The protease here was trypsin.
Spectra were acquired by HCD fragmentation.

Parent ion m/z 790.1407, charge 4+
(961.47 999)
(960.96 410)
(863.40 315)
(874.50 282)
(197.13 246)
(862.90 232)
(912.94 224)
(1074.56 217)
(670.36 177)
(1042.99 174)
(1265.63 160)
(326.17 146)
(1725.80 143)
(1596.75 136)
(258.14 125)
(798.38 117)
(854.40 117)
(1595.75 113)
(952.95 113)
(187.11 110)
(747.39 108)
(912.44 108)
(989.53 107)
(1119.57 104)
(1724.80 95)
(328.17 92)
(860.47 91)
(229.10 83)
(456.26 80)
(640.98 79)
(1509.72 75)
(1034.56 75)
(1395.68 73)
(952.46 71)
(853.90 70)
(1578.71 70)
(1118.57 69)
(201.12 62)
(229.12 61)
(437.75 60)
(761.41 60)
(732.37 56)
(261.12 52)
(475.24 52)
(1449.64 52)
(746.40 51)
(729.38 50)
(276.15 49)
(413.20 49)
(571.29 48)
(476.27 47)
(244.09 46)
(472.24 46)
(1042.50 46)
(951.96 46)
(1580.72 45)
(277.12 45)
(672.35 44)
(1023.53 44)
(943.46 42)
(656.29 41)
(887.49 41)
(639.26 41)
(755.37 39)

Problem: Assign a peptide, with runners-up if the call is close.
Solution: DVKPMVFSGLYPVESNEFEDLRESLEK [0.99]

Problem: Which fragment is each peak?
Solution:
- 276.15: y(2) +EK
- 476.27: y(4) +SL
- 761.41: y(6) +RE
- 874.50: y(7) +L
- 437.75: y(7)(2+)
- 989.53: y(8) +D
- 1118.57: y(9) +E
- 1265.63: y(10) +F
- 1595.75: y(13) +SNE
- 798.38: y(13)(2+)
- 1724.80: y(14) +E
- 862.90: y(14)(2+)
- 912.44: y(15)(2+) +V
- 960.96: y(16)(2+) +P
- 640.98: y(16)(3+)
- 1042.50: y(17)(2+) +Y
- 571.29: b(5)
- 670.36: b(6) +V
- 1074.56: b(10)
- 258.14: y(2)-H2O
- 853.90: y(14)-H2O(2+)
- 854.40: y(14)-NH3(2+)
- 951.96: y(16)-H2O(2+)
- 952.46: y(16)-NH3(2+)
- 326.17: b(3)-NH3
- 943.46: b(9)-H2O
- 472.24: b(9)-H2O(2+)
- 187.11: a(2)
- 197.13: PV internal
- 201.12: SL internal
- 229.10: PM internal
- 229.12: VE internal
- 244.09: NE internal
- 261.12: YP internal
- 277.12: EF internal
- 328.17: PMV internal
- 413.20: PVES internal
- 456.26: VKPM internal
- 475.24: PMVF internal
- 656.29: PVESNE internal
- 863.40: y(14)(2+) iso1
- 912.94: y(15)(2+) iso1
- 952.95: y(16)-NH3(2+) iso1
- 1596.75: y(13) iso1
- 1725.80: y(14) iso1

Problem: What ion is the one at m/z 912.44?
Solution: m/z 912.44 is assigned as y(15)(2+), that is, the last 15 residues (VESNEFEDLRESLEK), charge 2+.